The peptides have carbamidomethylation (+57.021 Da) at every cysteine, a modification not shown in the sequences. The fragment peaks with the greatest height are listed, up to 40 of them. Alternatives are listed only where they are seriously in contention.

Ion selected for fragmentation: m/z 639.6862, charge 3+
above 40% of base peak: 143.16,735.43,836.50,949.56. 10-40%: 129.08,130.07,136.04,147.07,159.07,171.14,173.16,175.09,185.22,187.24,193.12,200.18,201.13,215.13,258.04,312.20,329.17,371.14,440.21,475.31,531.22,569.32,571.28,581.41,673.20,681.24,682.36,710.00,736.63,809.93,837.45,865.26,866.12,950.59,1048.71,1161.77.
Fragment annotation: 147.07 y1 +K, 531.22 y4 +DRL, 735.43 y6 +GF, 836.50 y7 +T, 949.56 y8 +L, 475.31 y8++, 1048.71 y9 +V, 1161.77 y10 +L, 581.41 y10++, 681.24 y12++ +AE, 710.00 y13++ +G, 809.93 y15++ +EA, 171.14 b2 +VA, 129.08 y1-H2O, 143.16 a2, 837.45 y7 isotope, 950.59 y8 isotope
Assignment: VAQEAGAELVLTGFDRLK (99%)
Elemental formula: C85H141N23O27; Error: +0.0 ppm; Share of listed intensity explained: 51%; Protein's organism: Mycolicibacterium smegmatis; Observed mass: 1916.037 Da; Order taken from the database: V1-A2, E4-A5, A7-E8, G13-F14, D15-L17

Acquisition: The sample derives from Mycolicibacterium smegmatis. The peptides result from digestion with trypsin. Recorded on Orbitrap Fusion. Expect fragment mass errors of up to 0.5 m/z.